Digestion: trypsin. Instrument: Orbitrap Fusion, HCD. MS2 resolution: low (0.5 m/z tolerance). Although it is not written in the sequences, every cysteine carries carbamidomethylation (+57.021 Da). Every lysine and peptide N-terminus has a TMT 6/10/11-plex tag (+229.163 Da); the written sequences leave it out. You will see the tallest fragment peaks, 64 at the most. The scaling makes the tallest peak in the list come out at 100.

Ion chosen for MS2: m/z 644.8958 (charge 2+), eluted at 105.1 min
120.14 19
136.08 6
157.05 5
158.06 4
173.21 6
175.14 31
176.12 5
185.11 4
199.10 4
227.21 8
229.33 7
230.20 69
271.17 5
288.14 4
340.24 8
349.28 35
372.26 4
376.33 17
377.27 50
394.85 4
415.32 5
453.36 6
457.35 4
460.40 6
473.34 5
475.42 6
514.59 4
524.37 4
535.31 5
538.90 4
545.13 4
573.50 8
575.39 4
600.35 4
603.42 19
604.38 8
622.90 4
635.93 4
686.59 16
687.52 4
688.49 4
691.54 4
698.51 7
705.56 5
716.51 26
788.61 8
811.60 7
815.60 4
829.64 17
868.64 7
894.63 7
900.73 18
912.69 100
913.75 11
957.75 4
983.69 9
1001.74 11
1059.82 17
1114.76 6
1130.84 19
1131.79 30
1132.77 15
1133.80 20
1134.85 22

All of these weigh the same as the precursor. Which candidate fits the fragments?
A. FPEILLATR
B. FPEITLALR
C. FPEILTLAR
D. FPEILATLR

FPEILATLR, option D.

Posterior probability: 99%
Ion assignments: 912.69: y8; 377.27: b1; 349.28: a1; 175.14: y1; 716.51: b4; 603.42: b3; 120.14: F immonium; 900.73: b6; 829.64: b5; 686.59: y6; 913.75: y8 iso1; 1001.74: b7; 983.69: b7-H2O; 573.50: y5; 604.38: b3 iso1; 894.63: y8-H2O; 811.60: b5-H2O; 698.51: b4-H2O; 1114.76: b8; 460.40: y4; 372.26: y3-NH3; 687.52: y6 iso1; 815.60: y7; 575.39: a3